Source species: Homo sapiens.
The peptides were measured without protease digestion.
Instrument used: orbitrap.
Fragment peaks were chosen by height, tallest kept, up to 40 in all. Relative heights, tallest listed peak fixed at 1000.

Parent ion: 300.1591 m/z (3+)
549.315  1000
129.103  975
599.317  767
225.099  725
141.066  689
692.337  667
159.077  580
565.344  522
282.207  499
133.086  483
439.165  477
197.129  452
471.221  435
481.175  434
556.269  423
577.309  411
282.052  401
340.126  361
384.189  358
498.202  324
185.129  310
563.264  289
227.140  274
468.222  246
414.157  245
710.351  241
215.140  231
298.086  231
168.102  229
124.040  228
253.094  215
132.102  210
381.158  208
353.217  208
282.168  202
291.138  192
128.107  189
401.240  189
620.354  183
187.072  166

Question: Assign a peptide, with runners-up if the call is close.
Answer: GEIKSHDL
Reliability: 0.99

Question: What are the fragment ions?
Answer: 132.102 -> y1 +L, 384.189 -> y3 +HD, 471.221 -> y4 +S, 599.317 -> y5 +K, 187.072 -> b2 +GE, 159.077 -> a2

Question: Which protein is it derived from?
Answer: E3 ubiquitin-protein ligase Itchy homolog (ITCH, Q96J02), residues 713 to 720.

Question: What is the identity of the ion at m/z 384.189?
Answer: m/z 384.189 is labelled y3, which refers to the last 3 residues (HDL), charge 1+.

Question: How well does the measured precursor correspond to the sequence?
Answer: Calculated m/z 300.1591 implies an error of -0.1 ppm.

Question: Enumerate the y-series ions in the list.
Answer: y1, y3, y4 and y5.